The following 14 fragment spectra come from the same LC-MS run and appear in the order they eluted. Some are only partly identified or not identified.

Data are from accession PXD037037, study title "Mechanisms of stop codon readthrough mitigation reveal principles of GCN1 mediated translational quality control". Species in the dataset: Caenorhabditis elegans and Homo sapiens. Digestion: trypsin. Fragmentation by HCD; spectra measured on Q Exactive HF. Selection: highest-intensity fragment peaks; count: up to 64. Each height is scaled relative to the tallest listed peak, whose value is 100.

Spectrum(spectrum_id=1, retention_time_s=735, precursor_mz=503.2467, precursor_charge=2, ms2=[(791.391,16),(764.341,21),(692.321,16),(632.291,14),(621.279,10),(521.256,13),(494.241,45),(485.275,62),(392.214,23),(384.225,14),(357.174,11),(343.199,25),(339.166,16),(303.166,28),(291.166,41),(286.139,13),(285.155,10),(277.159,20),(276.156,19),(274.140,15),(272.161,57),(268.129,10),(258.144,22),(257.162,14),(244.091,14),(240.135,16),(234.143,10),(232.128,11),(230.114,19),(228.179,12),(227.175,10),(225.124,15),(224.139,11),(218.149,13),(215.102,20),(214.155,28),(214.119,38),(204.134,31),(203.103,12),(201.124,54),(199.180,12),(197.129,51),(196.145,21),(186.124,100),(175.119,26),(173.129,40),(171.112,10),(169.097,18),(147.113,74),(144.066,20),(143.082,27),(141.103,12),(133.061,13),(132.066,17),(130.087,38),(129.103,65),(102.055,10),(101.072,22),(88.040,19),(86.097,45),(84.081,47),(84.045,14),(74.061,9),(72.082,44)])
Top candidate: QLDQETSGK - 99%
Molecular formula: C40H68N12O18
Theoretical neutral mass: 1004.4775 Da
Error: +1.4 ppm
Taxon: Caenorhabditis elegans
Specificity: one end was not made by the enzyme
Stretches of unproven order: Q1-L2
Assignments:
74.061	T immonium
84.045	E-H2O immonium
84.081	K-NH3 immonium
86.097	L/I immonium
88.040	D immonium
101.072	a1
102.055	E immonium
129.103	y1-H2O
130.087	y1-NH3
147.113	y1
186.124	y2-H2O
204.134	y2
214.155	a2
224.139	b2-H2O
225.124	b2-NH3
274.140	y3-NH3
291.166	y3
339.166	b3-H2O
357.174	b3
392.214	y4
494.241	precursor-H2O 2+
521.256	y5
632.291	y6-NH3
764.341	y7

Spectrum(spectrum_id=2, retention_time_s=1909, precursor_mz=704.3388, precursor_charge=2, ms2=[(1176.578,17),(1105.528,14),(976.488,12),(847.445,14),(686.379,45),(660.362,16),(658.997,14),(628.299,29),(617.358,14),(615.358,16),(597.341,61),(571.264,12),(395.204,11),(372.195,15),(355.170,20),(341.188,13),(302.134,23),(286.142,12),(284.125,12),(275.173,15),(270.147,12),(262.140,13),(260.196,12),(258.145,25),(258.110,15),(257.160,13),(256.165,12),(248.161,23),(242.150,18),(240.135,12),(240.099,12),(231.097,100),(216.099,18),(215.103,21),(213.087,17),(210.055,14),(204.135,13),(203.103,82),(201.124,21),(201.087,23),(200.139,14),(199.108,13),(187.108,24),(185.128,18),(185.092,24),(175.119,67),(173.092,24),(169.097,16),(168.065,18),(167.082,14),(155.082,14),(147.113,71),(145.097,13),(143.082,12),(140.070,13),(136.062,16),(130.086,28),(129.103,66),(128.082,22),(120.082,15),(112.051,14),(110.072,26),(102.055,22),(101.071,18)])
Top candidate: TEAEETETQIQK via the M+1 peak - 99%
Molecular formula: C57H95N15O26
Theoretical neutral mass: 1405.6573 Da
Taxon: Caenorhabditis elegans
Stretches of unproven order: T1-E2, T6-E7, T8-I10
Assignments:
101.071	Q immonium
102.055	E immonium
129.103	y1-H2O
130.086	y1-NH3
147.113	y1
203.103	a2
213.087	b2-H2O
231.097	b2
257.160	y2-H2O
258.145	y2-NH3
275.173	y2
284.125	b3-H2O
302.134	b3
617.358	y5
847.445	y7
976.488	y8
1105.528	y9
1176.578	y10

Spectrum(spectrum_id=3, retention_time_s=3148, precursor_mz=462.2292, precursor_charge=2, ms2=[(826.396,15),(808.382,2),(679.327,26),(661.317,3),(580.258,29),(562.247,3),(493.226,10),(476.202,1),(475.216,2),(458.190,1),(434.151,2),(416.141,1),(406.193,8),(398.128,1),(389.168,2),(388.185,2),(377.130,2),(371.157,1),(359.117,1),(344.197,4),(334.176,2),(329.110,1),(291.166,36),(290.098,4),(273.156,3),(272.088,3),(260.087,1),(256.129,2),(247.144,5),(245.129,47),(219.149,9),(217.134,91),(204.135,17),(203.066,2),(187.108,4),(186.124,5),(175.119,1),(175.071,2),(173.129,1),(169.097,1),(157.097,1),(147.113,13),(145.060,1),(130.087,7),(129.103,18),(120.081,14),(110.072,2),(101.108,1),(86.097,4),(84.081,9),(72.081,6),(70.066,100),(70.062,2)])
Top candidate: PFVSSDSGK - 99%
Molecular formula: C40H62N10O15
Theoretical neutral mass: 922.4396 Da
Error: +4.6 ppm
Taxon: Caenorhabditis elegans
Specificity: one end was not made by the enzyme
Stretches of unproven order: none
Assignments:
70.066	P immonium
72.081	V immonium
84.081	K-NH3 immonium
101.108	K immonium
120.081	F immonium
129.103	y1-H2O
130.087	y1-NH3
145.060	internal-SG
147.113	y1
175.071	internal-SS
186.124	y2-H2O
187.108	y2-NH3
203.066	internal-SD
204.135	y2
217.134	a2
219.149	internal-FV-CO
245.129	b2
247.144	internal-FV
260.087	internal-DSG
272.088	internal-SSD-H2O
273.156	y3-H2O
290.098	internal-SSD
291.166	y3
334.176	internal-FVS
344.197	b3
377.130	internal-SSDS
388.185	y4-H2O
389.168	y4-NH3
406.193	y4
475.216	y5-H2O
476.202	y5-NH3
493.226	y5
562.247	y6-H2O
580.258	y6
661.317	y7-H2O
679.327	y7
808.382	y8-H2O
826.396	y8

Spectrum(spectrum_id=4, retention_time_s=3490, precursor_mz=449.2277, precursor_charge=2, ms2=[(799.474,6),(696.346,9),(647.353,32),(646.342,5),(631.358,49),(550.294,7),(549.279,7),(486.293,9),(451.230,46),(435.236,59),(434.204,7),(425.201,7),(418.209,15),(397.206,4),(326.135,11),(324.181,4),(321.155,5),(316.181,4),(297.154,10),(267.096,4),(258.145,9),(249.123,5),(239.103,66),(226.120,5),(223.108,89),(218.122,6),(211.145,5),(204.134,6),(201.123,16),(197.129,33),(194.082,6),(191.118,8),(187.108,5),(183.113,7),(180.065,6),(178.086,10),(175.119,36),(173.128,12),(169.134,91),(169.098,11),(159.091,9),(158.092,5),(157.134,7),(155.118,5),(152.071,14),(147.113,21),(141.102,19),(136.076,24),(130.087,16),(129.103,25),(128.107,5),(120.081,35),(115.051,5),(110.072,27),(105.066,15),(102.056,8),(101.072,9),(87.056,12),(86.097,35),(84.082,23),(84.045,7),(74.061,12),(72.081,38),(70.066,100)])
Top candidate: SYPVP[Oxidation]YR - 55%; or SYP[Oxidation]VPYR - 10%; or another sequence or form - 35%
Same sequence; the site is what is uncertain.
Assignments, assuming the first:
70.066	P immonium
72.081	V immonium
136.076	Y immonium
158.092	y1-NH3
175.119	y1
223.108	a2
321.155	y2-NH3
324.181	y5 2+
434.204	y3-NH3
451.230	y3
550.294	y4
647.353	y5

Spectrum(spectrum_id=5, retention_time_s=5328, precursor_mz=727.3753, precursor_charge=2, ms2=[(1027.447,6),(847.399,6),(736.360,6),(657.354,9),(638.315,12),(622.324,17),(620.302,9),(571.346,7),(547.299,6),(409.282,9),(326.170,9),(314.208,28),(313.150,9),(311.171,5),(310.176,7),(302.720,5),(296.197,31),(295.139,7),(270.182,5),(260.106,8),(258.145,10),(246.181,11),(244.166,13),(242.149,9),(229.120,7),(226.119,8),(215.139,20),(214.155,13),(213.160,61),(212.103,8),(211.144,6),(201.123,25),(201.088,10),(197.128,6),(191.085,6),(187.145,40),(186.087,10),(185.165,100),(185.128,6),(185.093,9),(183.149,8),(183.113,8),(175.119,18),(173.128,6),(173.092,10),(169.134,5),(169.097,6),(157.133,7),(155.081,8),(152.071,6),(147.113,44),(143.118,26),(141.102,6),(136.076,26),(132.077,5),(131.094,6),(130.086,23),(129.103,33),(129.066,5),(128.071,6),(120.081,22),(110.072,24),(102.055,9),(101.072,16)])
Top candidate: IVTIM[Oxidation]QNP[Oxidation]SQYK - 65%; or another sequence or form - 35%
Assignments:
101.072	Q immonium
129.103	y1-H2O
130.086	y1-NH3
136.076	Y immonium
147.113	y1
185.165	a2
213.160	b2
296.197	b3-H2O
310.176	y2
314.208	b3
409.282	b4-H2O
620.302	y5-H2O
638.315	y5
1027.447	y8

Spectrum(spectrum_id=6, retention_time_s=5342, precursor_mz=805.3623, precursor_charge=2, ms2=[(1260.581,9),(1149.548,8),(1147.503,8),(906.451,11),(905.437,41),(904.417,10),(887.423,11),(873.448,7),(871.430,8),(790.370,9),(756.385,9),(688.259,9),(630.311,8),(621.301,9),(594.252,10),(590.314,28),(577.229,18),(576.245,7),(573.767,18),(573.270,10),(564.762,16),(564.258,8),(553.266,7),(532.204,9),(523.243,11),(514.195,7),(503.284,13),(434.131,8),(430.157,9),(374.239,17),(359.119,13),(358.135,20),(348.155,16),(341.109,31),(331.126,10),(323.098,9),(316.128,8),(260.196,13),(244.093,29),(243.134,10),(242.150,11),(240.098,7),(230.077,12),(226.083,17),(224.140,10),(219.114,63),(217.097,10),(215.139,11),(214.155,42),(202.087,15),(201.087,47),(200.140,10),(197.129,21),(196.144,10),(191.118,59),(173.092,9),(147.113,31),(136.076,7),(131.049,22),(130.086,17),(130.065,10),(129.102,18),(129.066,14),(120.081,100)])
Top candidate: FAENDQPW[Dioxidation]SENIK - 90%
Molecular formula: C70H100N18O26
Theoretical neutral mass: 1608.7056 Da
Error: +2.8 ppm
Taxon: Caenorhabditis elegans
Stretches of unproven order: F1-A2, N4-D5, P7-W8
Assignments:
120.081	F immonium
129.102	y1-H2O
130.086	y1-NH3
147.113	y1
173.092	internal-AE-CO
191.118	a2
201.087	internal-AE
219.114	b2
226.083	internal-EN-H2O
230.077	internal-ND
244.093	internal-EN
260.196	y2
316.128	internal-PW[Dioxidation]
331.126	internal-SEN
341.109	internal-END-H2O
348.155	b3
358.135	internal-NDQ
359.119	internal-END
374.239	y3
430.157	internal-AEND
503.284	y4
532.204	internal-PW[Dioxidation]SE
577.229	b5
590.314	y5
688.259	b6-NH3
790.370	y6-H2O
887.423	y7-H2O
905.437	y7

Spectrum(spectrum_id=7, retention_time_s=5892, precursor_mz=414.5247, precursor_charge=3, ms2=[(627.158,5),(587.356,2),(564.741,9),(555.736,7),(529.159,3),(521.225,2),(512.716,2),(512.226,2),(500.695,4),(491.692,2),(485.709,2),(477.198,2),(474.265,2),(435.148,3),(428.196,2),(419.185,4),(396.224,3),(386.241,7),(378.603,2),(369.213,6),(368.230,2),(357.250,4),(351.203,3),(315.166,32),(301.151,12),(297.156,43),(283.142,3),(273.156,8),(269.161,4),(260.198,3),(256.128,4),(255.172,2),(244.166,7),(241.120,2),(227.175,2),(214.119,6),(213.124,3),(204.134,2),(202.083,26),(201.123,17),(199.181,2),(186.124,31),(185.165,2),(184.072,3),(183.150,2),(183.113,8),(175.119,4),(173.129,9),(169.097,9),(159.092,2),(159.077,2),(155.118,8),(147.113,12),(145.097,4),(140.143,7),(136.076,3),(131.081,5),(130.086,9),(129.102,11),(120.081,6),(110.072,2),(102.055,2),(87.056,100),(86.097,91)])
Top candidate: LSADEADELLK, carrying a calcium ion in place of two protons (+37.947 Da) at an undetermined site - 90%
Taxon: Caenorhabditis elegans
Assignments:
86.097	L/I immonium
102.055	E immonium
129.102	y1-H2O
130.086	y1-NH3
147.113	y1
173.129	a2
183.113	b2-H2O
201.123	b2
244.166	a3
260.198	y2
419.185	y7-H2O 2+
428.196	y7 2+
477.198	y8-NH3 2+
485.709	y8 2+
512.226	y9-H2O 2+
512.716	y9-NH3 2+
521.225	y9 2+
555.736	y10-H2O 2+
564.741	y10 2+

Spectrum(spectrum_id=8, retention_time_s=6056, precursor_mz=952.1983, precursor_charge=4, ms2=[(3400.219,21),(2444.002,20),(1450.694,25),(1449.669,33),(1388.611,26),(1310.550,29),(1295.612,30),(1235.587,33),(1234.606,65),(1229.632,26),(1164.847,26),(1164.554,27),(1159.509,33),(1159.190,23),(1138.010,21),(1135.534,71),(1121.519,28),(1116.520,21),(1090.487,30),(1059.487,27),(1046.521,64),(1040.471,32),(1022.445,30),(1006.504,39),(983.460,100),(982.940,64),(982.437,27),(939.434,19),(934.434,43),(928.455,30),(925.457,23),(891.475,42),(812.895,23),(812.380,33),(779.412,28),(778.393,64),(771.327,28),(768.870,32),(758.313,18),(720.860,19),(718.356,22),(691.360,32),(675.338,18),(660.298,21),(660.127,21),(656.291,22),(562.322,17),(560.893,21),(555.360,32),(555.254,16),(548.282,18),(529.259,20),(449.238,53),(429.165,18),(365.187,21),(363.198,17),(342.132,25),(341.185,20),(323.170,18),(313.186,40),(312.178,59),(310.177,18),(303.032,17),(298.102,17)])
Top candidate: ALQEGEISPARDDEITNPDESSSQVEDLSELHHR via the M+2 peak - 98%
Molecular formula: C156H247N47O64
Theoretical neutral mass: 3802.7518 Da
Taxon: Caenorhabditis elegans
Stretches of unproven order: A1-Q3, G5-E6, I7-P9, A10-I15, T16-N17, D19-E20, S22-Q24, H33-R34
Assignments:
312.178	y2
313.186	b3
449.238	y3
555.254	internal-PARDD
562.322	y4
691.360	y5
768.870	y13 2+
778.393	y6
812.380	y14 2+
812.895	b15 2+
891.475	y7
925.457	b9
934.434	y16 2+
982.940	y17 2+
1006.504	y8
1059.487	y28 3+
1090.487	y19 2+
1121.519	y30 3+
1135.534	y9
1164.554	y31 3+
1164.847	b32 3+
1234.606	y10

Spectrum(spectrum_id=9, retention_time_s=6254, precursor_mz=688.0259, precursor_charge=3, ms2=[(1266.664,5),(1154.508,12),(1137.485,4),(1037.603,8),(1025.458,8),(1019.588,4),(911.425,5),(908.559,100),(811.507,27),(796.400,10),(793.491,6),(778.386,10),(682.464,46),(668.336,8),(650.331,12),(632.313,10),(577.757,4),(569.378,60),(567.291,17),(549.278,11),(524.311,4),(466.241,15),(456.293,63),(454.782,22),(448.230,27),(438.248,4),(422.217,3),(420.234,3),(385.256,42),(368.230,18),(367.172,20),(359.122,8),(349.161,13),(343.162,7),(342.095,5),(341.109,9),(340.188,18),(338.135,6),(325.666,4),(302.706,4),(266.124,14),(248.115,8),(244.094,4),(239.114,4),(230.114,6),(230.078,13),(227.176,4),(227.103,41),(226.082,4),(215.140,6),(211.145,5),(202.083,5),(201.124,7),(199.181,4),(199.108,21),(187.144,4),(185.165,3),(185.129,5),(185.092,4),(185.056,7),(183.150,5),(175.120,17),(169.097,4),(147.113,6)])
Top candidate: GAHTVTTQN[Deamidated]NEPELLAPLR - 95%
Molecular formula: C88H144N26O31
Theoretical neutral mass: 2061.0491 Da
Error: +3.3 ppm
Taxon: Caenorhabditis elegans
Stretches of unproven order: G1-H3, P17-L18
Assignments:
169.097	internal-AP
175.120	y1
183.150	internal-PL-CO
185.129	internal-LA
199.108	internal-EP-CO
199.181	internal-LL-CO
201.124	internal-TV
202.083	internal-N[Deamidated]N-CO
211.145	internal-PL
227.103	internal-EP
227.176	internal-LL
230.078	internal-N[Deamidated]N
230.114	internal-TQ
239.114	internal-HT
244.094	internal-QN[Deamidated]
248.115	b3-H2O
266.124	b3
325.666	b7-H2O 2+
340.188	internal-PEL
341.109	internal-N[Deamidated]NE-H2O
349.161	b4-H2O
359.122	internal-N[Deamidated]NE
367.172	b4
368.230	y3-NH3
385.256	y3
438.248	a5
448.230	b5-H2O
454.782	y8 2+
456.293	y4
466.241	b5
524.311	internal-PELLA
549.278	b6-H2O
567.291	b6
569.378	y5
577.757	b11 2+
650.331	b7-H2O
668.336	b7
682.464	y6
778.386	b8-H2O
793.491	y7-H2O
796.400	b8
811.507	y7
908.559	y8
911.425	b9
1019.588	y9-H2O
1025.458	b10
1037.603	y9
1137.485	b11-NH3
1154.508	b11
1266.664	y11

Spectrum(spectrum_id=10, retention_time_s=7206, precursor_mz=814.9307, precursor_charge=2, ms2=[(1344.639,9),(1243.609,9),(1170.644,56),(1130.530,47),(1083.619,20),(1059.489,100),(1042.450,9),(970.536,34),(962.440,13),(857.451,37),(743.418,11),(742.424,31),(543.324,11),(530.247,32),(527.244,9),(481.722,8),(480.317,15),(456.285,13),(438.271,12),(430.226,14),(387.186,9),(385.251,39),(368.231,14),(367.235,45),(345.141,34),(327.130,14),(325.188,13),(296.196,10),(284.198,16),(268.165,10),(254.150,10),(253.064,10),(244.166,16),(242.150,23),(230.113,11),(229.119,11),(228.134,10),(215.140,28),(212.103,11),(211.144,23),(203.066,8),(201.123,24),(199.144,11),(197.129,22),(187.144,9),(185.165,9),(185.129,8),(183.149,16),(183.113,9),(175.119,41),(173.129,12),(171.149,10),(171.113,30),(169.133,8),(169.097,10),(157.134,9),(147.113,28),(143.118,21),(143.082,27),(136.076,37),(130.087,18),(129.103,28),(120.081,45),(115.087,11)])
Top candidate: AVLTIAPPQLSSC[Carbamidomethyl]DR via the M+1 peak - 99%
Molecular formula: C69H118N20O23S
Theoretical neutral mass: 1626.8399 Da
Taxon: Caenorhabditis elegans
Stretches of unproven order: A1-V2, P8-D14
Assignments:
143.118	a2
171.113	b2
175.119	y1
284.198	b3
367.235	b4-H2O
385.251	b4
480.317	b5-H2O
481.722	y8 2+
530.247	y9 2+
962.440	y8
1042.450	y9-NH3
1059.489	y9
1130.530	y10
1243.609	y11

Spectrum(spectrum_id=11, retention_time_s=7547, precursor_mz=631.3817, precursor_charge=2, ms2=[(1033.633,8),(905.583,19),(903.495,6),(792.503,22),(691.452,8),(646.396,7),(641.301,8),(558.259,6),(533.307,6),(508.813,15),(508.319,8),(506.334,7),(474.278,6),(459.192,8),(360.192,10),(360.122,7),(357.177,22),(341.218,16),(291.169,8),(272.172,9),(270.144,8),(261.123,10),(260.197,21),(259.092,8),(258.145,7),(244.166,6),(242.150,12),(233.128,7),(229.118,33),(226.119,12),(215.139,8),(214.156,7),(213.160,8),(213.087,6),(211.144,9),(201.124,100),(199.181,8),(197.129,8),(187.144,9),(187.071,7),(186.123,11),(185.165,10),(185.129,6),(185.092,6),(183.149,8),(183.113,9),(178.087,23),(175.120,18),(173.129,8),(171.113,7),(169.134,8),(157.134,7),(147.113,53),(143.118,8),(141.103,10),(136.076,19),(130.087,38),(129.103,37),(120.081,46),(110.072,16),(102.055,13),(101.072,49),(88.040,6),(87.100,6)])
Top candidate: DLQLTK[Carbamidomethyl]FVLK - 90%
Molecular formula: C59H100N14O16
Theoretical neutral mass: 1260.7442 Da
Error: +3.7 ppm
Taxon: Caenorhabditis elegans
Stretches of unproven order: D1-L2
Assignments:
88.040	a1
101.072	Q immonium
120.081	F immonium
129.103	y1-H2O
130.087	y1-NH3
147.113	y1
185.165	internal-VL-CO
187.144	internal-LT-CO
197.129	internal-LT-H2O
201.124	a2
213.160	internal-VL
214.156	internal-LQ-CO
215.139	internal-LT
229.118	b2
242.150	internal-LQ
260.197	y2
357.177	b3
506.334	y4
508.319	y8-H2O 2+
508.813	y8-NH3 2+
533.307	internal-TK[Carbamidomethyl]FV
691.452	y5
792.503	y6
903.495	b7
905.583	y7
1033.633	y8

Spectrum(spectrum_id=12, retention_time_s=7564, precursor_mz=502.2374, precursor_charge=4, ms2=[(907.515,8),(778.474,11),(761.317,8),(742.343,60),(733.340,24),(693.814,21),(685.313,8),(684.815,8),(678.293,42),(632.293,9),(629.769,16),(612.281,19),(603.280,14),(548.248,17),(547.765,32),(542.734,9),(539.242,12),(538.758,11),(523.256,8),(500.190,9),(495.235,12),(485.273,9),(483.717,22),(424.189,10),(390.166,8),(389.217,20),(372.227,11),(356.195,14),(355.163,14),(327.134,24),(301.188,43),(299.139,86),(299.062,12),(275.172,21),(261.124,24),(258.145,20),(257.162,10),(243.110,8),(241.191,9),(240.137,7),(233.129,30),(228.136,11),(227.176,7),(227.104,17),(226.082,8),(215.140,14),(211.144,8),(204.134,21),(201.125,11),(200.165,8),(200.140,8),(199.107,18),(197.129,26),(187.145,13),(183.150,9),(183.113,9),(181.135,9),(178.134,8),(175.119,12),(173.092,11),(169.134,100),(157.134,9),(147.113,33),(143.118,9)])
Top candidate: YYPVPYESGLAGEGLAPGK + a calcium ion in place of two protons (+37.947 Da) (site open) - 90%
Taxon: Caenorhabditis elegans
Assignments:
147.113	y1
169.134	internal-PV-CO
197.129	internal-PV
204.134	y2
233.129	internal-YP-CO
258.145	internal-SGL
261.124	internal-YP
299.139	a2
301.188	y3
327.134	b2
355.163	y7 2+
372.227	y4
390.166	internal-PYE
424.189	b3
495.235	y11-H2O 2+
523.256	b4
538.758	y12-H2O 2+
539.242	y12-NH3 2+
547.765	y12 2+
603.280	y13-H2O 2+
612.281	y13 2+
684.815	y14-H2O 2+
685.313	y14-H2O 2+ iso1
693.814	y14 2+
733.340	y15-H2O 2+
742.343	y15 2+

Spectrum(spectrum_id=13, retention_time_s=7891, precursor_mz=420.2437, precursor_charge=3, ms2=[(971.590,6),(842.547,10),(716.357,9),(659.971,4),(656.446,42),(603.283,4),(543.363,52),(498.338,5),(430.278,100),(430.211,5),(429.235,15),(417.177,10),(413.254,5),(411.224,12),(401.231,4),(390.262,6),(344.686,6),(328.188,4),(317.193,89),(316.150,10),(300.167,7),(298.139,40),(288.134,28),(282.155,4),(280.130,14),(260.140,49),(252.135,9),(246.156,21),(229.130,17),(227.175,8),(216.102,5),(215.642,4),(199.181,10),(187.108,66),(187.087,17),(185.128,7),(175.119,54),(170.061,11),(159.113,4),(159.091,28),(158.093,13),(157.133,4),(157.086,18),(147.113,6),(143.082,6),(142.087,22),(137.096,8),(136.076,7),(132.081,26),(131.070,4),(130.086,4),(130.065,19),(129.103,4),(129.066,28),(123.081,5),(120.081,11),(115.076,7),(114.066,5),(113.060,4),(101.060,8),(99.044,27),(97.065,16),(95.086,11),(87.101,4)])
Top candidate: TWEK[Carboxymethyl]LLLAAR - 75%; or another sequence or form - 25%
Assignments:
143.082	internal-AA
157.133	internal-LA-CO
158.093	y1-NH3
159.091	W immonium
175.119	y1
185.128	internal-LA
199.181	internal-LL-CO
215.642	y4 2+
227.175	internal-LL
229.130	y2-NH3
246.156	y2
260.140	a2
288.134	b2
298.139	internal-EK[Carboxymethyl]-H2O
300.167	y3-NH3
316.150	internal-EK[Carboxymethyl]
317.193	y3
411.224	internal-EK[Carboxymethyl]L-H2O
413.254	y4-NH3
417.177	b3
429.235	internal-EK[Carboxymethyl]L
430.278	y4
543.363	y5
603.283	b4
656.446	y6
716.357	b5
842.547	y7
971.590	y8

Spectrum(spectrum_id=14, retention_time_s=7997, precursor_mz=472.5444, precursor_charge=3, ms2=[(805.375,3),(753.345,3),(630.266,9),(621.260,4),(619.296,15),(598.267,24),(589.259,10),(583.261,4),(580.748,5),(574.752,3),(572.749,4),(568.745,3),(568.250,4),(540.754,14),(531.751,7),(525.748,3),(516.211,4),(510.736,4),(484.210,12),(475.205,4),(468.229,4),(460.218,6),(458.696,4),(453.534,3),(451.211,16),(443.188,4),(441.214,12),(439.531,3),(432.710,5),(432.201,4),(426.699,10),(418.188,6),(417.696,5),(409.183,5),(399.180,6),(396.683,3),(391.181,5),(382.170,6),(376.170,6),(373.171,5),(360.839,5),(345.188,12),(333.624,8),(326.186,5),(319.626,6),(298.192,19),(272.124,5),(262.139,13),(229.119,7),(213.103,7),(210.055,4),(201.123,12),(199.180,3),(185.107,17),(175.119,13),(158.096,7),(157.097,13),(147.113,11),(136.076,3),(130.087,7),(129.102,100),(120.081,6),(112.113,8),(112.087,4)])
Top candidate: GVDLDQLLDM[Oxidation]SR with a calcium ion in place of two protons (+37.947 Da); the site is not settled - 25%; or another sequence or form - 75%
Assignments:
112.087	R-NH3 immonium
129.102	a2
157.097	b2
175.119	y1
272.124	b3
345.188	y3-CH4SO
382.170	y9 3+
391.181	y3-H2O
409.183	y3
451.211	precursor-CH4SO 3+
453.534	y11 3+
460.218	y4-CH4SO
484.210	y8-CH4SO 2+
516.211	y8 2+
540.754	y9-CH4SO 2+
572.749	y9 2+
598.267	y10-CH4SO 2+
621.260	y10-H2O 2+
630.266	y10 2+